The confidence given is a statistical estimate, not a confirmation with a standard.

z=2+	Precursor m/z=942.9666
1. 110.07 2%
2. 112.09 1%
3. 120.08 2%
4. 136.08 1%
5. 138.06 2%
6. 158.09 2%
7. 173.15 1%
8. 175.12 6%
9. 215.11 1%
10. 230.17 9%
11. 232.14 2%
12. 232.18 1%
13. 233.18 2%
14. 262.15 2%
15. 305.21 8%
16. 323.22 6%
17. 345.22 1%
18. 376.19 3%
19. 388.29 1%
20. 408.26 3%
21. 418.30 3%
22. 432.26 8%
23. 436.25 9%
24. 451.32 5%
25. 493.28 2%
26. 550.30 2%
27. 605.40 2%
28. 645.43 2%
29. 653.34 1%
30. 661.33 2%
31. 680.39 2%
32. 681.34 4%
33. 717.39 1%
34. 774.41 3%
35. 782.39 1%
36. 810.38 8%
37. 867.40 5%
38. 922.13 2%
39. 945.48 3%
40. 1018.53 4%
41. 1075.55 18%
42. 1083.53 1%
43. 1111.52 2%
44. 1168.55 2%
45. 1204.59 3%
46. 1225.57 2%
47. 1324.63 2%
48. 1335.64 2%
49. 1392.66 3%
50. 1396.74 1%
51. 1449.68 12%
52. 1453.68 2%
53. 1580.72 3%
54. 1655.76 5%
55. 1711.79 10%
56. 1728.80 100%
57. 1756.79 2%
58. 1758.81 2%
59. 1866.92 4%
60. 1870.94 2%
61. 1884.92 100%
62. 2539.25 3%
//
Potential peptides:
1. [TMTpro]-MGGMEGPFGGVESLGR (0.99)
Mods: a TMTpro tag on the N-terminus
Formula: C74[13C]7H130N20[15N]2O25S2
Precursor error: -0.4 ppm
Explained intensity: 55%
Backbone bonds with an ion: 14 of 15
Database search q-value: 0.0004
Organism: Python bivittatus
Precursor neutral mass: 1883.919 Da
Stretches of unproven order: P7-F8
Peaks accounted for: 112.09 imm. R-17, 120.08 imm. F, 158.09 y1-17, 175.12 y1, 215.11 y2-17, 232.14 y2, 305.21 whole tag, 345.22 y3, 408.26 a1, 432.26 y4, 436.25 b1, 493.28 b2, 550.30 b3, 653.34 a4, 681.34 b4, 717.39 y7, 774.41 y8, 782.39 a5, 810.38 b5, 867.40 b6, 1018.53 y10, 1075.55 y11, 1083.53 a8, 1111.52 b8, 1168.55 b9, 1204.59 y12, 1225.57 b10, 1324.63 b11, 1335.64 y13, 1392.66 y14, 1449.68 y15, 1453.68 b12, 1884.92 parent

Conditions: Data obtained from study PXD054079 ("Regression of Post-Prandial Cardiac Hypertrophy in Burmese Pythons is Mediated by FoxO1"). Species: Python bivittatus. Experimental condition: material: heart ventricle tissue; mixed: pooled feeding timepoints (TMT multiplex). The protease here was trypsin. Note that the instrument was Q Exactive HF-X. The peak lists were processed by MaxQuant, which moves fragments of known charge to their 1+ m/z.